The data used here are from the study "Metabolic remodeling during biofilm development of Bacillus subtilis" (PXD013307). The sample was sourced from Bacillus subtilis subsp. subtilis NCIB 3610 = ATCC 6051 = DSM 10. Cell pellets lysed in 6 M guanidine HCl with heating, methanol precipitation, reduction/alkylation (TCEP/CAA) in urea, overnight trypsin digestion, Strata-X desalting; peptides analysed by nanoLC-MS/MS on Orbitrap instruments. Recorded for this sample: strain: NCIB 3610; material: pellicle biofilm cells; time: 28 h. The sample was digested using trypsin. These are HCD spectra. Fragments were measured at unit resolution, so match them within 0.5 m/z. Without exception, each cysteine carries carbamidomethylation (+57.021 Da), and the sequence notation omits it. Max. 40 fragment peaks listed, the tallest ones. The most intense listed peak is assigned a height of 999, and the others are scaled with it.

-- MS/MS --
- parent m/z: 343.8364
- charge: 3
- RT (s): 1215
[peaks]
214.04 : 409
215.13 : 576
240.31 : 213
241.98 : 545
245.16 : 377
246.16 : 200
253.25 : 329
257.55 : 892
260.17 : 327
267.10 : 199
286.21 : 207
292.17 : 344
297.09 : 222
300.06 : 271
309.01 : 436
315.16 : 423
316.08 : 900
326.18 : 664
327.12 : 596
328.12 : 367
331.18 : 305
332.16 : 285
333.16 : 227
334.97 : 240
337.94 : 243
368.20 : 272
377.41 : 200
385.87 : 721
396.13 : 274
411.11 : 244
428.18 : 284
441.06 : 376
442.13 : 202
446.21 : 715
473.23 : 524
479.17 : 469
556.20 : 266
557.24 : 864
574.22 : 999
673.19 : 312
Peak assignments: 479.17 = y(4), 240.31 = y(4)^2, 309.01 = y(5)^2, 673.19 = y(6), 385.87 = y(7)^2, 260.17 = b(2), 396.13 = b(4)-H2O, 267.10 = b(5)-H2O^2, 337.94 = prec-H2O^3
Proposed sequence: QMPGHFGQK
Probability correct: 0.99
Mass error: +1.1 ppm
Intensity explained: 19%
Cleavages seen: 4 of 8
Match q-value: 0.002
Species: Bacillus subtilis
Neutral mass: 1028.487 Da
Order not fixed by the main ion series: Q1-M2, F6-K9